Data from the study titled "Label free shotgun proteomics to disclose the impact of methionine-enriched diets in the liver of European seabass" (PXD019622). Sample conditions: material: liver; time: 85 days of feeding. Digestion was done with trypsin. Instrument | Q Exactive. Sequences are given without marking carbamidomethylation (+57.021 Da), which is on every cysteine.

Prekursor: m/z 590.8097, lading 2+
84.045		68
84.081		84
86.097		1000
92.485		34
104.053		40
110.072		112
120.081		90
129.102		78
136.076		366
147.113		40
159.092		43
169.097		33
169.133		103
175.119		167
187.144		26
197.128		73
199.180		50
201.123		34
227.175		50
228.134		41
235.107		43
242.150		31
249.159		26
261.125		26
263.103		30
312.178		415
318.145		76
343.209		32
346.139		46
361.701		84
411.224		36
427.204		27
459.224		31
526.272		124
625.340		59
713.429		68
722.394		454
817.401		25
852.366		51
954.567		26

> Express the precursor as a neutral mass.
Result 1179.605 Da; calc: (m/z − 1.00728) × 2.

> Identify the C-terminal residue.
That is arginine (R).

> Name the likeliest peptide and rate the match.
* (-17.03)-QAYLPVVDHR [99%]

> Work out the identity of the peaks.
mz,ion
84.045,a1
86.097,imm L/I
110.072,imm H
136.076,imm Y
169.133,internal PV-CO
175.119,y1
197.128,internal PV
235.107,internal AY
312.178,y2
318.145,a3
346.139,b3
361.701,y6 2+
411.224,internal PVVD
427.204,y3
459.224,b4
526.272,y4
625.340,y5
722.394,y6